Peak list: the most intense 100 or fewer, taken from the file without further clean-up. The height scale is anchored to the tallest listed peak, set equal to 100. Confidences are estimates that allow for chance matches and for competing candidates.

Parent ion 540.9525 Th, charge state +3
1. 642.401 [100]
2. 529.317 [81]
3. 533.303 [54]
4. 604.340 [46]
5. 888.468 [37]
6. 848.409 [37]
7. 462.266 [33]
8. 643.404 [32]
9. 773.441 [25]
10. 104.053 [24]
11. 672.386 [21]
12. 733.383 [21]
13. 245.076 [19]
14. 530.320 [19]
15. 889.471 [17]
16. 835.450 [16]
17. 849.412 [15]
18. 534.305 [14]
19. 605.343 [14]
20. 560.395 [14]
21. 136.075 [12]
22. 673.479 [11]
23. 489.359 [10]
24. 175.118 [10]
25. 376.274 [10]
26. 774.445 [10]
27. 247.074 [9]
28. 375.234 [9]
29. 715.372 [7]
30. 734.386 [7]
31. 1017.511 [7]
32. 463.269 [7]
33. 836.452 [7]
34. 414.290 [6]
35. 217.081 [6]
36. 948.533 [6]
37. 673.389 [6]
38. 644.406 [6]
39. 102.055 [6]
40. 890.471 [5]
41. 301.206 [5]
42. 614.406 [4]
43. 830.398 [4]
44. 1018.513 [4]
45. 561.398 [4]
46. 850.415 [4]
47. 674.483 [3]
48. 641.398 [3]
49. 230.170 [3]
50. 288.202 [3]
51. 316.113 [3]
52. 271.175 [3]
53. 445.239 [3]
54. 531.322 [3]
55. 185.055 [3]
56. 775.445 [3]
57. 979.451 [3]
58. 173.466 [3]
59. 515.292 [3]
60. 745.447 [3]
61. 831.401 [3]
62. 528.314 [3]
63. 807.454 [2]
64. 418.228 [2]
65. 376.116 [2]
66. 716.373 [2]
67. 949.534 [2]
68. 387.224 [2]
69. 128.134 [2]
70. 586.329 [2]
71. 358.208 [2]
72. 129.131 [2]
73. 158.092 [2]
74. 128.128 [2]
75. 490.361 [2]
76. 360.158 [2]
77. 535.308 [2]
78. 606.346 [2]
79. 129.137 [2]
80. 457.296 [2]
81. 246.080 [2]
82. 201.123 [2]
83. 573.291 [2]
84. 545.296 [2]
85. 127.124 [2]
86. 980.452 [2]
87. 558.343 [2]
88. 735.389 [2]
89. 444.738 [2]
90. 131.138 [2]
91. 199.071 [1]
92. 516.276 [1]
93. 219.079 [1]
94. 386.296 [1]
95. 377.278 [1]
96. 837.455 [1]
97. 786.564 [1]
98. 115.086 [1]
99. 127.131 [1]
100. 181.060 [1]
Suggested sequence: (+229.16)-AIDLMDEAASSLR, 0.99
Molecular formula: C65[13C]4H118N17[15N]O24S
Mass error: -2.2 ppm
Explained intensity: 83%
Cleavages seen: 12 of 12
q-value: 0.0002
Protein: Putative heat shock protein (CTHT_0058070, G0SCQ6)
Species: Chaetomium thermophilum
Residues whose order the peaks leave open: none
Peak identities: 102.055 = immonium E, 104.053 = immonium M, 127.124 = tag reporter, 127.131 = tag reporter, 128.128 = tag reporter, 128.134 = tag reporter, 129.131 = tag reporter, 129.137 = tag reporter, 131.138 = tag reporter, 158.092 = y1-NH3, 175.118 = y1, 201.123 = int. SL, 217.081 = int. DE-CO, 219.079 = int. MD-CO, 230.170 = tag ion, 245.076 = int. DE, 246.080 = int. DE+i, 247.074 = int. MD, 271.175 = y2-NH3, 288.202 = y2, 301.206 = b1, 316.113 = int. DEA, 358.208 = y3-NH3, 360.158 = int. DLM, 375.234 = y3, 376.116 = int. MDE, 386.296 = a2, 414.290 = b2, 445.239 = y4-NH3, 462.266 = y4, 463.269 = y4+i, 515.292 = y5-H2O, 516.276 = y5-NH3, 529.317 = b3, 530.320 = b3+i, 531.322 = b3+2i, 533.303 = y5, 534.305 = y5+i, 535.308 = y5+2i, 586.329 = y6-H2O, 604.340 = y6, 605.343 = y6+i, 606.346 = y6+2i, 614.406 = a4, 642.401 = b4, 643.404 = b4+i, 644.406 = b4+2i, 715.372 = y7-H2O, 716.373 = y7-H2O+i, 733.383 = y7, 734.386 = y7+i, 735.389 = y7+2i, 745.447 = a5, 773.441 = b5, 774.445 = b5+i, 775.445 = b5+2i, 830.398 = y8-H2O, 831.401 = y8-H2O+i, 848.409 = y8, 849.412 = y8+i, 850.415 = y8+2i, 888.468 = b6, 889.471 = b6+i, 890.471 = b6+2i, 979.451 = y9, 980.452 = y9+i, 1017.511 = b7, 1018.513 = b7+i
Probable second peptide in the scan: (+229.16)-GVATNYLLALK(+229.16) (3+, m/z 541.01): 376.274 = y1, 457.296 = b3, 489.359 = y2, 558.343 = b4, 560.395 = y3, 672.386 = b5, 673.479 = y4, 786.564 = y5, 835.450 = b6, 948.533 = b7

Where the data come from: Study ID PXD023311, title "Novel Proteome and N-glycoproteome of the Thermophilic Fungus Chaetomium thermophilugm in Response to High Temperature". The analysed material came from Thermochaetoides thermophila. Conditions of this sample: strain: CGMCC 3.17990; material: mycelium; medium: CCM medium; time: 3 days growth; temperature: 30, 50 and 55 °C mixed in one TMT set; fraction: 14. Proteolysis: trypsin. Fragment spectra were generated by HCD and measured on Q Exactive Plus.